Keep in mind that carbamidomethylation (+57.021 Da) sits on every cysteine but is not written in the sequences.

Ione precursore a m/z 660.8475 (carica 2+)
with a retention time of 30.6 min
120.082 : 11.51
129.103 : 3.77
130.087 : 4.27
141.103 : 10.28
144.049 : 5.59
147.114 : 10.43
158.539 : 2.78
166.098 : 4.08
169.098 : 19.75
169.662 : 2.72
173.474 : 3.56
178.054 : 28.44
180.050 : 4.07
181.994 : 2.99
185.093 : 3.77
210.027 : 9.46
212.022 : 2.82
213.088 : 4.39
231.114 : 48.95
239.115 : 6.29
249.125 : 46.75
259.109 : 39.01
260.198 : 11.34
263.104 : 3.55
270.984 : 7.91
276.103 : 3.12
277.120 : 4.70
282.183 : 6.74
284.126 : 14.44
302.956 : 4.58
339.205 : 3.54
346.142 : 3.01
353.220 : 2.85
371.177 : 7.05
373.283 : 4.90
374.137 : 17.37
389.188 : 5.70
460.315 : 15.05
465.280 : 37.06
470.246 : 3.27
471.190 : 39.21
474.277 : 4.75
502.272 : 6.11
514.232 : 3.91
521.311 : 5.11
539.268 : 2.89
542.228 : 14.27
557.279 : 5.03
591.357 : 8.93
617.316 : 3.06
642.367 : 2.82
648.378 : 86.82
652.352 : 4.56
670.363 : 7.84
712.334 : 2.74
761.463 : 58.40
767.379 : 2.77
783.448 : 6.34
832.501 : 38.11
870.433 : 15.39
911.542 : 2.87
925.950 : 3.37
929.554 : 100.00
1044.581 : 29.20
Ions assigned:
- y9, 929.554
- y6, 648.378
- y7, 761.463
- a2, 249.125
- b4-H2O, 471.190
- b2-H2O, 259.109
- y8, 832.501
- y9++, 465.280
- y10, 1044.581
- internal-PA, 169.098
- b3-H2O, 374.137
- y4, 460.315
- internal-DPA, 284.126
- b5-H2O, 542.228
- imm. F, 120.082
- y2, 260.198
- y1, 147.114
- internal-PA-CO, 141.103
- y5, 591.357
- internal-PAL, 282.183
- internal-LGMS, 389.188
- internal-PALGMS, 557.279
- y3, 373.283
- b2, 277.120
- internal-DP, 213.088
- y1-NH3, 130.087
- y1-H2O, 129.103
- internal-DP-CO, 185.093
- internal-FD, 263.104
- internal-PALG, 339.205
- internal-PALGM, 470.246
- internal-GMS, 276.103
- y9-H2O, 911.542
- b7-H2O, 712.334
Top candidate: EFDPALGMSLLK
Confidence: 99%
PTMs: none; Monoisotopic mass: 1319.6795 Da; Bond coverage: 10 of 11; Species: Kuenenia stuttgartiensis; Order not fixed by the main ion series: E1-F2

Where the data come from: Species sampled: Candidatus Kuenenia stuttgartensis. Recorded for this sample: run type: fraction series; strain: CSTR1; material: cell extract; extract: size exclusion fraction F18 (0.5 mL); fraction: F18. The protein sample was treated with trypsin for digestion. Spectra were acquired by HCD fragmentation; the instrument was Orbitrap Fusion.